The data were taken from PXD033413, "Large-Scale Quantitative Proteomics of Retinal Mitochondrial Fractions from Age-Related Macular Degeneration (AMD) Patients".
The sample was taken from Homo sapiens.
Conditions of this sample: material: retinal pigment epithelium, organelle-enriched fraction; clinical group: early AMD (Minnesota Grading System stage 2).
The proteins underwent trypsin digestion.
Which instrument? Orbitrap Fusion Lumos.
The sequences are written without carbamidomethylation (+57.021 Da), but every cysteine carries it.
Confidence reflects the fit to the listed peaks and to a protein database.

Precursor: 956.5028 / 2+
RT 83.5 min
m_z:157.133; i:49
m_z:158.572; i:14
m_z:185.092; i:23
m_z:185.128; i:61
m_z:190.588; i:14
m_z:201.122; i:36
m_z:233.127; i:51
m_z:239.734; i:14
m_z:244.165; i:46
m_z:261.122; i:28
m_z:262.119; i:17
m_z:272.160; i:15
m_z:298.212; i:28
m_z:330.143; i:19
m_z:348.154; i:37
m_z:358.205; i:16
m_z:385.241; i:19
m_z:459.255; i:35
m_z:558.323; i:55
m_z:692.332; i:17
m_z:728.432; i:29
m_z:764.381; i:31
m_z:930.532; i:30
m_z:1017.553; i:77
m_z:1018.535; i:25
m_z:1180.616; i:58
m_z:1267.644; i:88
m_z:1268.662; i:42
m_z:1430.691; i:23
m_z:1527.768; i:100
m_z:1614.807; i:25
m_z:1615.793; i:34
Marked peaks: 157.133 -> a2 | 185.092 -> internal-SP | 185.128 -> b2 | 201.122 -> internal-LS | 233.127 -> internal-PY-CO | 244.165 -> y2 | 261.122 -> internal-PY | 272.160 -> internal-TAV | 298.212 -> b3 | 330.143 -> internal-SPY-H2O | 348.154 -> internal-SPY | 358.205 -> y3 | 385.241 -> b4 | 459.255 -> y4 | 558.323 -> y5 | 728.432 -> y7 | 764.381 -> y14²⁺ | 930.532 -> y9 | 1017.553 -> y10 | 1180.616 -> y11 | 1267.644 -> y12 | 1430.691 -> y13 | 1527.768 -> y14 | 1614.807 -> y15
Best candidate: ALLSPYSYSTTAVVTNPK
Confidence in the match: 0.99
Calculated monoisotopic mass: 1910.9989 Da; Explained intensity: 85%; Bond coverage: 13 of 17; Taxon: Homo sapiens; Order not shown by the fragments: A1-L2, A12-V13, P17-K18